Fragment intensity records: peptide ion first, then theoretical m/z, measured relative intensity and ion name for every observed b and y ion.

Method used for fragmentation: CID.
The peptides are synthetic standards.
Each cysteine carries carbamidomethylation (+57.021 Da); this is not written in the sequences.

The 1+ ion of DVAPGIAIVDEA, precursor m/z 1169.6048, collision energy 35
553.298; 200 [b6]
617.314; 300 [y6]
624.335; 500 [b7]
737.419; 1700 [b8]
836.488; 2300 [b9]
884.472; 9999 [y9]
951.515; 700 [b10]
955.509; 2700 [y10]
1080.557; 4899 [b11]

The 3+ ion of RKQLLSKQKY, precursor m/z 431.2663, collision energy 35
182.081; 2325 [y1]
263.677; 930 [b4^2]
283.668; 465 [y4^2]
285.203; 698 [b2]
310.176; 698 [y2]
320.219; 1395 [b5^2]
327.184; 930 [y5^2]
383.727; 930 [y6^2]
413.262; 3022 [b3]
491.811; 3022 [b8^2]
526.346; 2093 [b4]
555.859; 9999 [b9^2]
566.330; 1163 [y4]
639.430; 930 [b5]
653.362; 4187 [y5]
726.462; 465 [b6]
766.446; 465 [y6]
854.557; 465 [b7]

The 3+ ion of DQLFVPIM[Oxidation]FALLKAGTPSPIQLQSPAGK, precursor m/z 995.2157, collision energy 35
357.177; 500 [b3]
372.224; 100 [y4]
459.256; 100 [y5]
471.274; 200 [y9^2]
504.245; 600 [b4]
587.315; 200 [y6]
603.314; 800 [b5]
611.843; 400 [y12^2]
662.367; 100 [y13^2]
700.366; 100 [b6]
766.931; 100 [b13^2]
790.444; 300 [y16^2]
802.449; 200 [b14^2]
813.451; 100 [b7]
828.457; 400 [y8]
830.960; 100 [b15^2]
846.986; 200 [y17^2]
881.484; 500 [b16^2]
903.528; 400 [y18^2]
930.010; 300 [b17^2]
939.046; 300 [y19^2]
941.541; 300 [y9]
960.486; 300 [b8]
973.526; 700 [b18^2]
1012.581; 200 [y20^2]
1038.594; 300 [y10]
1078.595; 100 [b20^2]
1086.098; 100 [y21^2]
1107.554; 100 [b9]
1125.626; 200 [y11]
1142.624; 300 [b21^2]
1178.591; 200 [b10]
1191.167; 9999 [y23^2]
1199.166; 200 [b22^2]
1222.679; 900 [y12]
1240.701; 5898 [y24^2]
1263.195; 200 [b23^2]
1306.711; 300 [b24^2]
1314.235; 4399 [y25^2]
1323.727; 200 [y13]
1355.238; 100 [b25^2]
1370.777; 2099 [y26^2]
1380.748; 200 [y14]
1404.760; 200 [b12]
1419.267; 100 [b27^2]
1451.785; 100 [y15]

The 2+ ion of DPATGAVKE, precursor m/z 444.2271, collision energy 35
148.060; 2090 [y1]
213.087; 1940 [b2]
276.155; 4328 [y2]
284.124; 4030 [b3]
338.187; 746 [y7^2]
370.701; 2239 [b8^2]
375.224; 1194 [y3]
385.172; 6118 [b4]
386.714; 3432 [y8^2]
503.282; 9999 [y5]
513.230; 1642 [b6]
604.330; 6415 [y6]
612.299; 7909 [b7]
675.367; 3283 [y7]
740.394; 3730 [b8]

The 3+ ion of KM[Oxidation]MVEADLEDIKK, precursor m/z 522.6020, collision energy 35
194.650; 312 [y3^2]
252.163; 208 [y4^2]
253.627; 104 [b4^2]
275.208; 521 [y2]
276.138; 312 [b2]
316.684; 417 [y5^2]
318.148; 312 [b5^2]
353.667; 312 [b6^2]
373.226; 9999 [y6^2]
388.292; 1771 [y3]
407.178; 521 [b3]
411.180; 1042 [b7^2]
430.740; 2084 [y7^2]
466.258; 4895 [y8^2]
467.722; 833 [b8^2]
503.319; 3957 [y4]
506.247; 1562 [b4]
530.780; 208 [y9^2]
532.244; 312 [b9^2]
580.314; 312 [y10^2]
589.757; 625 [b10^2]
632.361; 6977 [y5]
635.289; 3125 [b5]
645.834; 1250 [y11^2]
646.299; 1146 [b11^2]
706.326; 1250 [b6]
710.347; 625 [b12^2]
719.352; 9687 [y12^2]
745.445; 2605 [y6]
821.353; 7499 [b7]
860.472; 1562 [y7]
931.509; 833 [y8]
934.437; 833 [b8]
1060.552; 521 [y9]
1063.480; 208 [b9]
1159.620; 208 [y10]
1178.507; 312 [b10]
1291.591; 625 [b11]

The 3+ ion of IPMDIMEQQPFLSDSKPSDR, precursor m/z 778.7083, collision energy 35
342.185; 513 [b3]
345.182; 1026 [y6^2]
446.212; 769 [y8^2]
457.212; 2309 [b4]
474.231; 3334 [y4]
502.754; 513 [y9^2]
570.296; 1282 [b5]
576.288; 1026 [y10^2]
602.326; 513 [y5]
624.815; 3077 [y11^2]
688.844; 769 [y12^2]
689.358; 2821 [y6]
701.336; 1282 [b6]
752.873; 1539 [y13^2]
804.385; 1282 [y7]
817.394; 4361 [y14^2]
830.379; 1026 [b7]
882.915; 9999 [y15^2]
891.417; 3077 [y8]
930.947; 513 [b16^2]
939.457; 4361 [y16^2]
958.437; 769 [b8]
996.970; 7181 [y17^2]
1004.501; 1282 [y9]
1062.490; 8722 [y18^2]
1080.503; 1282 [b19^2]
1086.496; 2564 [b9]
1111.017; 3077 [y19^2]
1151.569; 513 [y10]
1248.622; 2052 [y11]
1330.617; 513 [b11]
1443.701; 257 [b12]

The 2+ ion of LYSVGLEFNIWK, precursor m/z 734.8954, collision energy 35
277.155; 1600 [b2]
333.192; 2400 [y2]
364.187; 1200 [b3]
418.719; 300 [y6^2]
446.276; 1200 [y3]
463.255; 300 [b4]
475.261; 400 [y7^2]
503.771; 200 [y8^2]
520.277; 400 [b5]
553.306; 200 [y9^2]
560.319; 2199 [y4]
596.822; 1800 [y10^2]
633.361; 1100 [b6]
678.353; 700 [y11^2]
707.388; 4699 [y5]
762.403; 500 [b7]
836.430; 5400 [y6]
909.472; 500 [b8]
949.514; 2400 [y7]
1006.536; 9999 [y8]
1023.515; 400 [b9]
1105.604; 2199 [y9]
1136.599; 1600 [b10]
1192.636; 5800 [y10]
1322.678; 800 [b11]

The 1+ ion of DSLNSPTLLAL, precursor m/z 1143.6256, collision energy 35
614.278; 200 [b6]
627.408; 2700 [y6]
714.440; 800 [y7]
715.326; 300 [b7]
828.410; 3501 [b8]
941.494; 9999 [b9]
1012.531; 9999 [b10]
1028.599; 300 [y10]

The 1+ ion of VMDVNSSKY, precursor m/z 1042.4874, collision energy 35
310.176; 200 [y2]
346.143; 1300 [b3]
397.208; 800 [y3]
445.212; 300 [b4]
484.240; 2900 [y4]
559.254; 2800 [b5]
598.283; 3501 [y5]
646.286; 1999 [b6]
697.352; 9999 [y6]
733.319; 3000 [b7]
812.378; 7997 [y7]
861.413; 7997 [b8]
943.419; 800 [y8]

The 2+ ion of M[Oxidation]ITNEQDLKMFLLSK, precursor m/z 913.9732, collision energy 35
347.229; 2707 [y3]
362.174; 625 [b3]
460.313; 2084 [y4]
476.217; 625 [b4]
547.818; 208 [y9^2]
605.260; 2291 [b5]
607.381; 3750 [y5]
610.786; 1042 [b10^2]
611.847; 625 [y10^2]
676.368; 1459 [y11^2]
684.320; 1250 [b11^2]
733.319; 2084 [b6]
738.422; 4167 [y6]
740.862; 4167 [b12^2]
783.913; 9999 [y13^2]
797.404; 1459 [b13^2]
840.455; 1250 [y14^2]
848.345; 3332 [b7]
866.517; 5000 [y7]
961.430; 625 [b8]
979.601; 3750 [y8]
1089.525; 1250 [b9]
1094.628; 2707 [y9]
1220.565; 2500 [b10]
1222.686; 3332 [y10]
1351.729; 2291 [y11]
1367.633; 2500 [b11]
1465.772; 1666 [y12]
1480.717; 2917 [b12]
1566.820; 2707 [y13]
1593.802; 2917 [b13]
1679.904; 417 [y14]
1680.833; 417 [b14]